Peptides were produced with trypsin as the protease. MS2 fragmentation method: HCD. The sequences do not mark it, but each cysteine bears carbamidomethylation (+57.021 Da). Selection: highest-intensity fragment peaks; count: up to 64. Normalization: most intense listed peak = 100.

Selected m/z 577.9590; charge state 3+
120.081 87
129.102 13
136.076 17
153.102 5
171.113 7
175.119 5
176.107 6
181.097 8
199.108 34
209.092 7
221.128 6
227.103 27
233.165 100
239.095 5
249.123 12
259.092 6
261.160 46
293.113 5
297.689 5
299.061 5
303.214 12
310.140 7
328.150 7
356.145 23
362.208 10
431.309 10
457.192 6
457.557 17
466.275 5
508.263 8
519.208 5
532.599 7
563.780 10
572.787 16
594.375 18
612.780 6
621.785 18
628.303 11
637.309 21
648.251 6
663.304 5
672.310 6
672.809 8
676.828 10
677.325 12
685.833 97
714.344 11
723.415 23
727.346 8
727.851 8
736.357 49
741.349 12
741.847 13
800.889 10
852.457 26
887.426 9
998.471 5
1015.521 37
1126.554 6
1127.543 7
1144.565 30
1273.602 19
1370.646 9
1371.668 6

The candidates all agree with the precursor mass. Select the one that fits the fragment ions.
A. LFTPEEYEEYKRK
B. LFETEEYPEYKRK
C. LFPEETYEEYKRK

A, i.e. LFTPEEYEEYKRK.

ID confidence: very strong
Fragment assignments: 233.165 a2+, 685.833 y10++, 120.081 F immonium, 736.357 y11++, 261.160 b2+, 1015.521 y7+, 199.108 int(TP), 1144.565 y8+, 227.103 int(PE), 852.457 y6+, 723.415 y5+, 356.145 int(PEE), 637.309 y9++, 1273.602 y9+, 594.375 y4+, 457.557 y10+++, 136.076 Y immonium, 572.787 y8++, 129.102 y1-H2O+, 249.123 int(FT), 303.214 y2+, 677.325 y10-NH3++, 628.303 y9-H2O++, 563.780 y8-H2O++, 362.208 b3+, 800.889 y12-H2O++, 676.828 y10-H2O++, 431.309 y3+, 1370.646 y10+, 181.097 int(TP-H2O), 727.851 y11-NH3++, 727.346 y11-H2O++, 508.263 y7++, 328.150 int(TPE), 171.113 int(TP-CO), 310.140 int(TPE-H2O), 1127.543 y8-NH3+, 209.092 int(PE-H2O), 1126.554 y8-H2O+, 648.251 int(PEEYE), 259.092 int(EE), 221.128 int(FT-CO), 457.192 int(TPEE), 293.113 int(EY), 519.208 int(PEEY), 297.689 y4++